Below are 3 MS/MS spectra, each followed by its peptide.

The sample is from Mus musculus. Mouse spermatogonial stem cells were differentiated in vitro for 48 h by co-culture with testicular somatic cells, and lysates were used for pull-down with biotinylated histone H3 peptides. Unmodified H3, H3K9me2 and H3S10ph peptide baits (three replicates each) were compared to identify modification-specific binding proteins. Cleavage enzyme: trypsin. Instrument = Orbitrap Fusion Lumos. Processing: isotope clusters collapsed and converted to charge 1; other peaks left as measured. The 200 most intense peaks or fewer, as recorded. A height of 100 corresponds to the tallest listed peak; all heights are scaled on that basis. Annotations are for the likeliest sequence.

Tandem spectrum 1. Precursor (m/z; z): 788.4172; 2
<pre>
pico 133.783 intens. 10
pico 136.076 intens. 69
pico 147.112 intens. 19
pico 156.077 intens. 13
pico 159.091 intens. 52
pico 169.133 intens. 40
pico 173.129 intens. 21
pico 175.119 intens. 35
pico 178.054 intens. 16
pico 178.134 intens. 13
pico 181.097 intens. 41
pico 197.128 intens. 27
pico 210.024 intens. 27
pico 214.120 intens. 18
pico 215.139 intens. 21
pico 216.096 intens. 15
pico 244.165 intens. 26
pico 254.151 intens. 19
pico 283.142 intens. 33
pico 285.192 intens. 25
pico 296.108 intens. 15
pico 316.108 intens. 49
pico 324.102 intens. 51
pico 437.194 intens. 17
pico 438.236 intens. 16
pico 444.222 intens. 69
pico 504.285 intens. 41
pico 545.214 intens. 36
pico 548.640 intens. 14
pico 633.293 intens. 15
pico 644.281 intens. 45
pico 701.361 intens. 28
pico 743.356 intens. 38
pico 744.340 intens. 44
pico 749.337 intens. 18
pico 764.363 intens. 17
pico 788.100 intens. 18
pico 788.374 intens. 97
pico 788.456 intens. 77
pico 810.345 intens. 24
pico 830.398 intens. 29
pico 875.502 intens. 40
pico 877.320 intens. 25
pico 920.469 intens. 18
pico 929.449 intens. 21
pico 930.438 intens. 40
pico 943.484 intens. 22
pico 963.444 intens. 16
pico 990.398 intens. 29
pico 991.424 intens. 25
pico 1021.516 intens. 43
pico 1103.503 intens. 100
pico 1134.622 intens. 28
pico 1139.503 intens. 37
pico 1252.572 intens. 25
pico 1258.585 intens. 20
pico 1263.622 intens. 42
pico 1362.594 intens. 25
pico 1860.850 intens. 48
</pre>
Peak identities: 136.076 is imm(Y), 147.112 is y1, 214.120 is b3, 244.165 is y2, 504.285 is y4, 701.361 is y13-18^2, 920.469 is y8, 1021.516 is y9, 1134.622 is y10, 1263.622 is y11
Candidate peptides:
* GVGVELTDLSTPYPK [99%]
Cleavages seen: 8 of 14
Order taken from the database: G1-G3, D8-T11, P12-Y13

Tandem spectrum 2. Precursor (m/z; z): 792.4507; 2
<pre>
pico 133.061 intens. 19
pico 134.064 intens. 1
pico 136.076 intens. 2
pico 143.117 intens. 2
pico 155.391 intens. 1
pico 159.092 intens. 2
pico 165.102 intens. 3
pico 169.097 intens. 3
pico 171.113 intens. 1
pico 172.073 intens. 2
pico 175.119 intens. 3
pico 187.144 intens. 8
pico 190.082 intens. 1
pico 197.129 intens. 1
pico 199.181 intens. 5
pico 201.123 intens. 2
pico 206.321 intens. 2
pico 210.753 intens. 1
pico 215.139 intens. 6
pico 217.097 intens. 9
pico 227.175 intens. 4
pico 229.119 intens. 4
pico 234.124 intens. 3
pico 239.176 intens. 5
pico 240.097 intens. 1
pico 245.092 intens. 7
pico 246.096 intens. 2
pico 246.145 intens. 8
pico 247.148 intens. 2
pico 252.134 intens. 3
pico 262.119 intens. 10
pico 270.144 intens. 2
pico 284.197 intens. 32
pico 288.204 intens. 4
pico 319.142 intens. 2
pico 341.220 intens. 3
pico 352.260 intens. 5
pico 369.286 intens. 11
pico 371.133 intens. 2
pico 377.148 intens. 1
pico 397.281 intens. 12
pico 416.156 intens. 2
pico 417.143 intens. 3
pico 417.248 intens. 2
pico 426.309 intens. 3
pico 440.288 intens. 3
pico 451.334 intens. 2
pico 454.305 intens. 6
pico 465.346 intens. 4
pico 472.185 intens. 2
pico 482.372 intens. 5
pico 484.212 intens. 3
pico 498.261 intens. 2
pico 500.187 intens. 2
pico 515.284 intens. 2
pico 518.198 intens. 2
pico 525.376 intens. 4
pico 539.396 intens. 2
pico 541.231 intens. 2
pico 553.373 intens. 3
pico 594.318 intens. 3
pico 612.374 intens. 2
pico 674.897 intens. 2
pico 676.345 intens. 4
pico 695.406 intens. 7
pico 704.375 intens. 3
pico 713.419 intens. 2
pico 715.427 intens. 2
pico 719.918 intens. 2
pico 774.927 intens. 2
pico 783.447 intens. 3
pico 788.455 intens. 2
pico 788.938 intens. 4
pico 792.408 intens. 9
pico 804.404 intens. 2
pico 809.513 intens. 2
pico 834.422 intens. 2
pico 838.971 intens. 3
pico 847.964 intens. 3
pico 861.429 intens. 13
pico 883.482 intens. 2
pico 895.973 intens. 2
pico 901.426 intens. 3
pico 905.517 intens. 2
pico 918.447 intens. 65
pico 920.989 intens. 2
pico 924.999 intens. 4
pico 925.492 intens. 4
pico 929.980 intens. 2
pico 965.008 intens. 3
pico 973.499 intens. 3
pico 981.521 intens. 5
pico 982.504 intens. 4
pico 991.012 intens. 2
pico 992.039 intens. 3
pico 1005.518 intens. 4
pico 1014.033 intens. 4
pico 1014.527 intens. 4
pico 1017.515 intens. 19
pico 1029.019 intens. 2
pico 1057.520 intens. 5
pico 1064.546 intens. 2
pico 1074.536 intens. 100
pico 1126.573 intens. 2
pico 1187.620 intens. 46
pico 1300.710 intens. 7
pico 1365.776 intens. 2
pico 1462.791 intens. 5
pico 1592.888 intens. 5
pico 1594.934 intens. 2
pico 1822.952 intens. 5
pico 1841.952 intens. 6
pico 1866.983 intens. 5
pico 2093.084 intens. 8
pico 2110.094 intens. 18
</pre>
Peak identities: 143.117 is a2, 171.113 is b2, 175.119 is y1, 199.181 is internal LL-28, 227.175 is internal LL, 284.197 is b3, 288.204 is y2, 369.286 is a4, 397.281 is b4, 417.248 is y3, 594.318 is y11^2, 676.345 is y5, 783.447 is precursor-18^2, 804.404 is y6, 861.429 is y7, 901.426 is y8-17, 918.447 is y8, 1017.515 is y9, 1057.520 is y10-17, 1074.536 is y10, 1187.620 is y11, 1300.710 is y12
Candidate peptides:
* LGLLLGVGGQMQELR [99%]
Cleavages seen: 12 of 14
Order taken from the database: L1-G2, M11-Q12

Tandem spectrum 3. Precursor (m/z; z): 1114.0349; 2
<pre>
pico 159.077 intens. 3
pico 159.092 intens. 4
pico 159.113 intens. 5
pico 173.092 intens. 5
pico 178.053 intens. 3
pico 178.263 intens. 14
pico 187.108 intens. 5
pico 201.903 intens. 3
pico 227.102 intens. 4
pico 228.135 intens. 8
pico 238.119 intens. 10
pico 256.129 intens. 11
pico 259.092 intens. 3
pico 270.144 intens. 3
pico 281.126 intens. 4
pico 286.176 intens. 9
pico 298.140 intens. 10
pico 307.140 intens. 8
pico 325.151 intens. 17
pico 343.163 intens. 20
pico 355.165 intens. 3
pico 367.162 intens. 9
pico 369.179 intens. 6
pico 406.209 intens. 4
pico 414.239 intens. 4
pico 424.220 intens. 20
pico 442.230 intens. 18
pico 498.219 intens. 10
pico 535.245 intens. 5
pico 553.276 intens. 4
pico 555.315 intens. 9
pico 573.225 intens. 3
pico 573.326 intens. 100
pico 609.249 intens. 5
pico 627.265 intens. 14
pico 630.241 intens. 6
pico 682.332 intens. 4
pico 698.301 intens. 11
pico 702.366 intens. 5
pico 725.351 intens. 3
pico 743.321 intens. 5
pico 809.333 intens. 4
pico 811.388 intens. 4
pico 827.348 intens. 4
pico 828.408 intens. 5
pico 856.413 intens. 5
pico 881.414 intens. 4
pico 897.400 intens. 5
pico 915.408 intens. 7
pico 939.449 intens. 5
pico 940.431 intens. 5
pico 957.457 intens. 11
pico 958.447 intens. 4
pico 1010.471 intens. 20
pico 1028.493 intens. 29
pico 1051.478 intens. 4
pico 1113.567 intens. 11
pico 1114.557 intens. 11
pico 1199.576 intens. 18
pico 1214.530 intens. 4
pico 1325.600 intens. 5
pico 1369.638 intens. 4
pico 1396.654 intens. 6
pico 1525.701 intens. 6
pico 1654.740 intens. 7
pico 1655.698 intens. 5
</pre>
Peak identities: 159.077 is internal GT, 159.113 is internal SV-28, 173.092 is b2, 187.108 is internal SV, 227.102 is internal PE, 238.119 is internal PGT-18, 256.129 is internal PGT, 259.092 is internal EE, 286.176 is b3, 298.140 is internal EAP, 343.163 is internal PGTS, 369.179 is internal APEA, 442.230 is internal PGTSV, 498.219 is internal PEAAE, 555.315 is y6-18, 573.326 is y6, 627.265 is internal PEAAEE, 682.332 is b7-17, 702.366 is y7, 811.388 is b8-17, 828.408 is b8, 939.449 is b9-18, 940.431 is b9-17, 957.457 is b9, 1010.471 is b10-18, 1028.493 is b10, 1199.576 is y12, 1396.654 is b14, 1525.701 is b15, 1654.740 is b16
Candidate peptides:
* TALLGNEEEAPEAAEEPGTSVL [90%]
Cleavages seen: 8 of 21
Order taken from the database: T1-A2, L4-E8, P11-A14, P17-L22